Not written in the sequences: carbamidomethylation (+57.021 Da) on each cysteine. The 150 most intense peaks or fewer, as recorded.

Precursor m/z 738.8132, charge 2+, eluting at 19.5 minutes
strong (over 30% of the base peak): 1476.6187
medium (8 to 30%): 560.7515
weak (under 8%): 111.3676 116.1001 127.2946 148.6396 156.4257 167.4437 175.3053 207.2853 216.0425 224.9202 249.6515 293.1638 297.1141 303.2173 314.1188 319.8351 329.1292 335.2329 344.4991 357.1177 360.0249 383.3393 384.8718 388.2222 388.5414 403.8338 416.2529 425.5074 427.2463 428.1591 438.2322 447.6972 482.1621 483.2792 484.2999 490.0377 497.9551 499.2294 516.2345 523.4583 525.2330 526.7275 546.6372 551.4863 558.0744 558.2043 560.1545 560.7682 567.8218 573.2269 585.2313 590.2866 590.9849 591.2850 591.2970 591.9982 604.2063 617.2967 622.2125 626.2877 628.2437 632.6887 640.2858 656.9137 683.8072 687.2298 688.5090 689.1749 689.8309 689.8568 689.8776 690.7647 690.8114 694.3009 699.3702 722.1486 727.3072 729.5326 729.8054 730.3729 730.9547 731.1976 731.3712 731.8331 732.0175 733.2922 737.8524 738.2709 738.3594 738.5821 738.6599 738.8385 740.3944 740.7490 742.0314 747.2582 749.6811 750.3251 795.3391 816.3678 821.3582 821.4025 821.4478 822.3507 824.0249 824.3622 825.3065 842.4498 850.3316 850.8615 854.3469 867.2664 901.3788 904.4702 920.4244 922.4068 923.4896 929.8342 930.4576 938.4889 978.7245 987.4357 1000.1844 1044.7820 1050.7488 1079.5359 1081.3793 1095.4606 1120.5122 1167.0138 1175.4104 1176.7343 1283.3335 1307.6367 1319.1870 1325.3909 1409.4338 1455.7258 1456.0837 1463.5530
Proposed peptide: Y(+79.97)LAEVACGDDRK
Est. probability: 99%
Modified residues: phosphorylation on Y1
Calculated mass: 1475.6116 Da
Intensity explained: 64%
Backbone bonds with an ion: 8 of 11
Observed mass: 1475.612 Da
Residues whose order the peaks leave open: G8-D10, R11-K12
Peak annotations: 216.0425: a1, 303.2173: y2, 329.1292: a2, 357.1177: b2, 428.1591: b3, 516.2345: y4-NH3, 525.2330: y9 2+, 560.7515: y10 2+, 590.2866: y5, 617.2967: y11 2+, 689.8309: precursor-H3PO4 2+, 727.3072: b6, 729.8054: precursor-H2O 2+, 733.2922: y6-NH3, 750.3251: y6, 821.3582: y7, 920.4244: y8, 1120.5122: y10, 1476.6187: precursor

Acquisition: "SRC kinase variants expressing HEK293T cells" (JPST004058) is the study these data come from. Species: Homo sapiens. Experimental condition: strain: HEK293T; material: cell lysate; extract: TiO2 phosphopeptide enrichment. Enzyme used for proteolysis: trypsin.